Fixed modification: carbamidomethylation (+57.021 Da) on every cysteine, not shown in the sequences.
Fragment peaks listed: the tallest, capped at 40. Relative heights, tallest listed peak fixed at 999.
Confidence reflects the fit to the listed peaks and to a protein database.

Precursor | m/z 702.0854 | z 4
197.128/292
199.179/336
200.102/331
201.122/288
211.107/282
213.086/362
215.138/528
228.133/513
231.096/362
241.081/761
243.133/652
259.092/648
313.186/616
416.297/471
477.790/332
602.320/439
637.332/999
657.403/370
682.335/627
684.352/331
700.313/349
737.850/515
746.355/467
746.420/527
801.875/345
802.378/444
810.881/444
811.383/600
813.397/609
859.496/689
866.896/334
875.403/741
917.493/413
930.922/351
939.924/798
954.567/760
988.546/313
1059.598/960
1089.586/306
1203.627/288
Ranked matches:
  IAQLEEELEEEQCNTELTNDRLK with an M+1 precursor, probability 90%
Mods: only the fixed ones
Chemical formula: C115H190N32O47S
Bond coverage: 14 of 22
Observed mass: 2804.312 Da (M+1 peak)
Fragment matches:
internal-LT-H2O: 197.128
internal-AQ: 200.102
internal-TE-H2O: 213.086
internal-LT: 215.138
internal-TE: 231.096
internal-EE-H2O: 241.081
internal-LE: 243.133
internal-EE: 259.092
b3: 313.186
y3: 416.297
y10++: 602.320
y11++: 682.335
b6: 684.352
y12-NH3++: 737.850
y12++: 746.355
y6: 746.420
y13-H2O++: 801.875
y13-NH3++: 802.378
y13++: 810.881
y13++ 13C: 811.383
b7: 813.397
y7: 859.496
y14-NH3++: 866.896
y14++: 875.403
y15-H2O++: 930.922
y15++: 939.924
y8: 988.546
y9: 1089.586
y10: 1203.627

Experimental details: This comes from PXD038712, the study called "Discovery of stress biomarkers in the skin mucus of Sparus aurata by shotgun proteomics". The specimen is from Sparus aurata. Conditions of this sample: material: skin mucus; treatment: hypoxia. Cleavage enzyme: trypsin. The measurements were made on Q Exactive.